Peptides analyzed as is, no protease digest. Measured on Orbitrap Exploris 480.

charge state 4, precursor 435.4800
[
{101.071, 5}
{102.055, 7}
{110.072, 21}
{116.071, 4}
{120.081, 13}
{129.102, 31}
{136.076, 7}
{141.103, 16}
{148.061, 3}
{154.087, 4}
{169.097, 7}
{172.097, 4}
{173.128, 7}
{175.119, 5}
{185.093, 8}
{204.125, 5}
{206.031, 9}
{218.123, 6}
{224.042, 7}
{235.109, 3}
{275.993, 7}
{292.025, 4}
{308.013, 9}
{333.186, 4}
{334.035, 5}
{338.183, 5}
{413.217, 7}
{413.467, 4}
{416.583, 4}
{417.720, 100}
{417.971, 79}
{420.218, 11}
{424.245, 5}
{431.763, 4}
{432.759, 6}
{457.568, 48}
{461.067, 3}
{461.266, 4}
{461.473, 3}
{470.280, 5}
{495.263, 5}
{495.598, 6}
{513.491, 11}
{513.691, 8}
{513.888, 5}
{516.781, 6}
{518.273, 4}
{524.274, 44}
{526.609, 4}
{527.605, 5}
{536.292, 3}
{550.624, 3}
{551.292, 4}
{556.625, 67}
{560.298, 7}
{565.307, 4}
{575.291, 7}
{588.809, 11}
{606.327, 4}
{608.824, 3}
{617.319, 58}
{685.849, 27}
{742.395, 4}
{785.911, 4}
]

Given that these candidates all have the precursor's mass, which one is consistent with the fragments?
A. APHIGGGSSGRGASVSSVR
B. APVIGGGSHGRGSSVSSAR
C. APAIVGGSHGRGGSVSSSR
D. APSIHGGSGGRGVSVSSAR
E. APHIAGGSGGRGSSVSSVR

(D)

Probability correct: 99%
Identified fragments: 110.072 -> imm H | 141.103 -> a2+ | 169.097 -> b2+ | 175.119 -> y1+ | 185.093 -> internal-PS | 333.186 -> y3+ | 338.183 -> internal-SIH | 417.720 -> y18++++ | 417.971 -> y18++++ iso1 | 420.218 -> y4+ | 457.568 -> y15+++ | 495.263 -> y16+++ | 495.598 -> y16+++ iso1 | 516.781 -> y11++ | 524.274 -> y17+++ | 551.292 -> y12-H2O++ | 556.625 -> y18+++ | 560.298 -> y12++ | 588.809 -> y13++ | 606.327 -> y6+ | 617.319 -> y14++ | 685.849 -> y15++ | 742.395 -> y16++ | 785.911 -> y17++